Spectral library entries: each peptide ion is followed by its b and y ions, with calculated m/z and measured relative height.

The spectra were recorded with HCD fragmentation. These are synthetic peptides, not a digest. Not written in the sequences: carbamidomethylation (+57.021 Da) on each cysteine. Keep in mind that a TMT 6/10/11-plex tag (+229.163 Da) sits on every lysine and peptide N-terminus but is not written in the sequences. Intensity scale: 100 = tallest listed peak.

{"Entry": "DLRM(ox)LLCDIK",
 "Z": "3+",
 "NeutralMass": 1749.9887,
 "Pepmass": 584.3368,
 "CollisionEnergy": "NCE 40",
 "x": [307.695,345.197,376.276,381.212,382.712,458.281,489.360,604.387,614.382,631.825,703.907,764.417,877.501,990.586],
 "int": [30,67,66,2,4,14,100,41,5,5,4,59,21,11],
 "label": ["b(3)++","b(1)","y(1)","b(4)++","y(4)++","b(2)","y(2)","y(3)","b(3)","b(8)++","y(9)++","y(4)","y(5)","y(6)"]}

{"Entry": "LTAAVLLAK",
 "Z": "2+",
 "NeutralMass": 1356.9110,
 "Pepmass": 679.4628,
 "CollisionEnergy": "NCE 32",
 "x": [343.254,376.276,444.302,447.313,515.339,560.397,586.376,673.481,685.445,772.549,798.529,843.586,911.613,914.624,982.650,1015.671],
 "int": [88,64,44,76,48,73,82,93,100,51,87,49,63,42,34,95],
 "label": ["b(1)","y(1)","b(2)","y(2)","b(3)","y(3)","b(4)","y(4)","b(5)","y(5)","b(6)","y(6)","b(7)","y(7)","b(8)","y(8)"]}

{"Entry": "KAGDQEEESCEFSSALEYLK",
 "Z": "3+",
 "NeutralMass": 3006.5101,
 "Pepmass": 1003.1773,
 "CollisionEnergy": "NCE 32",
 "x": [294.218,329.736,358.247,376.276,415.760,479.790,489.360,544.311,587.428,608.832,652.423,658.465,673.354,716.870,781.466,788.400,796.885,830.514,861.406,894.550,934.940,958.572,965.587,978.456,1021.972,1052.619,1057.491,1087.615,1114.033,1139.651,1178.554,1216.657,1260.086,1286.719,1316.628,1345.700,1415.762,1432.732,1575.793,1662.825],
 "int": [4,3,2,64,56,7,45,20,9,31,66,2,50,28,63,8,27,22,100,47,53,5,31,33,18,29,27,6,14,35,14,4,4,15,3,5,4,2,3,3],
 "label": ["b(1)++","b(2)++","b(3)++","y(1)","b(4)++","b(5)++","y(2)","b(6)++","b(1)","b(7)++","y(3)","b(2)","b(8)++","b(9)++","y(4)","y(11)++","b(10)++","b(4)","b(11)++","y(5)","b(12)++","b(5)","y(6)","b(13)++","b(14)++","y(7)","b(15)++","b(6)","b(16)++","y(8)","b(17)++","b(7)","b(18)++","y(9)","b(19)++","b(8)","y(10)","b(9)","y(11)","y(12)"]}

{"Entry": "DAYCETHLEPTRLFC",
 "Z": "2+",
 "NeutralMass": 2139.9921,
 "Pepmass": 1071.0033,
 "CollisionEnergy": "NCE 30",
 "x": [179.048,326.117,345.197,416.234,553.742,579.298,595.302,674.806,696.350,739.328,781.858,793.403,851.906,868.371,898.908,908.448,922.445,969.419,981.983,1035.529,1106.477,1172.588,1219.562,1273.636,1348.604,1402.678,1562.709,1725.772,1796.809],
 "int": [7,3,79,29,6,29,7,10,5,17,6,100,33,33,15,27,31,27,66,31,31,21,24,24,44,10,11,6,16],
 "label": ["y(1)","y(2)","b(1)","b(2)","b(7)++","b(3)","y(4)","b(9)++","y(5)","b(4)","y(12)++","y(6)","b(12)++","b(5)","y(14)++","b(13)++","y(7)","b(6)","b(14)++","y(8)","b(7)","y(9)","b(8)","y(10)","b(9)","y(11)","y(12)","y(13)","y(14)"]}

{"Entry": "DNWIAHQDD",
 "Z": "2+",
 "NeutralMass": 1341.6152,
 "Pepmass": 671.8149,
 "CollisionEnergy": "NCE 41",
 "x": [134.045,249.072,345.197,377.130,459.240,483.753,514.189,585.226,645.319,758.403,829.441],
 "int": [12,3,18,3,49,1,7,2,100,58,44],
 "label": ["y(1)","y(2)","b(1)","y(3)","b(2)","b(6)++","y(4)","y(5)","b(3)","b(4)","b(5)"]}

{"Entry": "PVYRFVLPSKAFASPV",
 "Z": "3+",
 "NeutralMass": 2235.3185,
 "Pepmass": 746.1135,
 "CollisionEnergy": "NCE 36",
 "x": [215.139,302.171,373.232,426.291,446.766,496.300,552.842,589.355,745.456,746.442,823.513,859.032,932.566,968.085,991.593,1011.601,1104.677,1132.656],
 "int": [26,4,2,2,1,2,3,1,23,100,2,3,7,8,2,7,2,3],
 "label": ["y(2)","y(3)","b(4)++","b(2)","b(5)++","b(6)++","b(7)++","b(3)","b(4)","y(12)++","b(10)++","b(11)++","b(12)++","b(13)++","b(6)","b(14)++","b(7)","y(9)"]}

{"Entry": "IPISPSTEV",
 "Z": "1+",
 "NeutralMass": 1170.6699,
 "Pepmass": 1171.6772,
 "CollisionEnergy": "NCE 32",
 "x": [247.129,343.254,348.177,435.209,440.307,532.261,553.391,619.293,640.423,824.508,829.430,925.556,1054.598],
 "int": [1,100,4,1,10,47,30,20,46,4,39,4,7],
 "label": ["y(2)","b(1)","y(3)","y(4)","b(2)","y(5)","b(3)","y(6)","b(4)","b(6)","y(8)","b(7)","b(8)"]}

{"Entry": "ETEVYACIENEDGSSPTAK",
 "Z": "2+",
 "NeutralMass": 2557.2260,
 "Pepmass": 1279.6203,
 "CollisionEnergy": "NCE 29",
 "x": [359.213,376.276,447.313,460.260,589.303,645.413,688.371,732.445,819.477,851.435,876.499,922.472,991.526,1082.503,1120.568,1195.587,1234.611,1324.629,1363.654,1438.672,1476.738,1567.715,1636.769,1682.742,1707.806,1826.795,1870.869,1913.827,1969.937],
 "int": [20,41,17,8,36,56,52,24,4,54,100,45,22,33,14,23,32,29,34,10,15,11,21,43,24,8,19,9,9],
 "label": ["b(1)","y(1)","y(2)","b(2)","b(3)","y(4)","b(4)","y(5)","y(6)","b(5)","y(7)","b(6)","y(8)","b(7)","y(9)","b(8)","y(10)","b(9)","y(11)","b(10)","y(12)","b(11)","y(13)","b(12)","y(14)","b(14)","y(15)","b(15)","y(16)"]}

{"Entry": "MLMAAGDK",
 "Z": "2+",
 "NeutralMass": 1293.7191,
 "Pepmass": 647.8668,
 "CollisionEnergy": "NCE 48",
 "x": [361.211,376.276,474.295,491.303,548.324,605.335,619.361,676.372,690.398,747.409,821.439,919.458,934.523],
 "int": [100,52,63,4,12,31,12,17,7,5,4,2,3],
 "label": ["b(1)","y(1)","b(2)","y(2)","y(3)","b(3)","y(4)","b(4)","y(5)","b(5)","y(6)","b(7)","y(7)"]}

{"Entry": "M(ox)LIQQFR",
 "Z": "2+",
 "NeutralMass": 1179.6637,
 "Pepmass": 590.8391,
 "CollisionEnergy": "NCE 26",
 "x": [175.119,377.206,490.290,578.305,603.374,691.389,731.432,804.473,859.491,1006.559],
 "int": [100,57,29,29,86,43,43,71,57,57],
 "label": ["y(1)","b(1)","b(2)","y(4)","b(3)","y(5)","b(4)","y(6)","b(5)","b(6)"]}

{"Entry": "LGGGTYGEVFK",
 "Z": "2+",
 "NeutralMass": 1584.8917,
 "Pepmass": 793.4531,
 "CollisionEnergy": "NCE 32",
 "x": [343.254,376.276,400.276,457.297,514.319,523.344,615.366,622.413,751.455,778.430,808.477,835.451,964.494,971.540,1063.562,1072.588,1129.609,1186.631,1210.631,1243.652],
 "int": [80,81,33,22,21,84,39,53,17,34,54,24,100,32,58,14,15,24,34,87],
 "label": ["b(1)","y(1)","b(2)","b(3)","b(4)","y(2)","b(5)","y(3)","y(4)","b(6)","y(5)","b(7)","b(8)","y(6)","b(9)","y(7)","y(8)","y(9)","b(10)","y(10)"]}

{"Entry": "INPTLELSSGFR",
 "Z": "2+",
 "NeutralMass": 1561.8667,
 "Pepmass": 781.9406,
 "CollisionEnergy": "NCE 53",
 "x": [175.119,343.254,379.209,457.297,466.241,553.273,554.350,655.398,666.357,768.482,795.400,897.524,908.484,1106.584],
 "int": [81,81,13,100,15,11,9,27,16,14,3,12,4,4],
 "label": ["y(1)","b(1)","y(3)","b(2)","y(4)","y(5)","b(3)","b(4)","y(6)","b(5)","y(7)","b(6)","y(8)","y(10)"]}

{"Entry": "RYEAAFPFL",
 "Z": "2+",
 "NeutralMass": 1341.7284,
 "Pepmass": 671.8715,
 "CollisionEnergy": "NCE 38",
 "x": [132.102,279.170,375.211,376.223,386.271,410.729,484.264,523.292,532.790,549.335,606.324,678.377,749.414,820.451,967.520,1211.641],
 "int": [5,44,14,49,10,52,100,5,77,3,19,13,13,55,78,2],
 "label": ["y(1)","y(2)","b(4)++","y(3)","b(1)","b(5)++","b(6)++","y(4)","b(7)++","b(2)","b(8)++","b(3)","b(4)","b(5)","b(6)","b(8)"]}

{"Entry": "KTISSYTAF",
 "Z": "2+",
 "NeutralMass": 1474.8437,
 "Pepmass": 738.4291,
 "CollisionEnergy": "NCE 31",
 "x": [166.086,237.123,338.171,444.800,488.316,569.847,587.428,620.371,655.890,688.476,801.560,888.592,975.624,1138.687,1239.735,1310.772],
 "int": [5,5,1,8,19,49,3,100,62,2,5,4,7,8,5,1],
 "label": ["y(1)","y(2)","y(3)","b(4)++","b(5)++","b(6)++","b(1)","b(7)++","b(8)++","b(2)","b(3)","b(4)","b(5)","b(6)","b(7)","b(8)"]}